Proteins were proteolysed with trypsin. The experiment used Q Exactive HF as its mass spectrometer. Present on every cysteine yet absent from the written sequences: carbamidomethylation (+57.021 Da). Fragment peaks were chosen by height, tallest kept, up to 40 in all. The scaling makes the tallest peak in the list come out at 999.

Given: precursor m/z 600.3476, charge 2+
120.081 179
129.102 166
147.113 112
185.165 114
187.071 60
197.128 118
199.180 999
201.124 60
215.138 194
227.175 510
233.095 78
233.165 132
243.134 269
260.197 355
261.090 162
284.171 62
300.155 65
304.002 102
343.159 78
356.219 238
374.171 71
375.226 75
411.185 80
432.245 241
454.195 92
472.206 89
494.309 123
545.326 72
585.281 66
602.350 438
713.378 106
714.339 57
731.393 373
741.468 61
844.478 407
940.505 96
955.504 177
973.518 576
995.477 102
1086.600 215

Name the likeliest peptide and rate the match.
ILEIEGLGDLK, 99%

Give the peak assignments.
129.102,y1-H2O
147.113,y1
187.071,internal EG
199.180,a2
215.138,internal LE-CO
227.175,b2
243.134,internal LE
260.197,y2
300.155,internal IEG
343.159,internal GLGD
356.219,b3
375.226,y3
432.245,y4
545.326,y5
602.350,y6
713.378,y7-H2O
731.393,y7
844.478,y8
940.505,b9
955.504,y9-H2O
973.518,y9
1086.600,y10

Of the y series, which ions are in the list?
y1, y2, y3, y4, y5, y6, y7, y8, y9 and y10.